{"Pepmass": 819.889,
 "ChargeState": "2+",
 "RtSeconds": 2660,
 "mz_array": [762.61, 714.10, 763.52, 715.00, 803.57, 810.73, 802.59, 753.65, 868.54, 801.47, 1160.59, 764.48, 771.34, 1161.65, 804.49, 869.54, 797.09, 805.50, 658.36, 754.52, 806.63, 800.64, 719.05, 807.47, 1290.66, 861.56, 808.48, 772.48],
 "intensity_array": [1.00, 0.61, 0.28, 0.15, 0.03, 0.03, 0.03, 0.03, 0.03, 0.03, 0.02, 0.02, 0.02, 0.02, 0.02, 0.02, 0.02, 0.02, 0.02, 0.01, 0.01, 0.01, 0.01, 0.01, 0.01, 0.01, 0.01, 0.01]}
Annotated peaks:
658.36 → y(6)
714.10 → y(12)++
762.61 → y(13)++
868.54 → y(8)
869.54 → y(8) M+1
1160.59 → y(10)
1161.65 → y(10) M+1
Leading candidate: DPHEYEPLPADVEK
Conf.: 90%
Competing matches: none close
Cleavages seen: 5 of 13
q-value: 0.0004
Order taken from the database: H3-E4, Y5-E6, P7-L8, P9-K14

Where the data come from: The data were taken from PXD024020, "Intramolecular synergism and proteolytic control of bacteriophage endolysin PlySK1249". The study's record names Streptococcus agalactiae FSL S3-026 and Streptococcus dysgalactiae subsp. equisimilis SK1249. Digestion was done with trypsin. The fragment scans are low resolution (about ±0.5 m/z).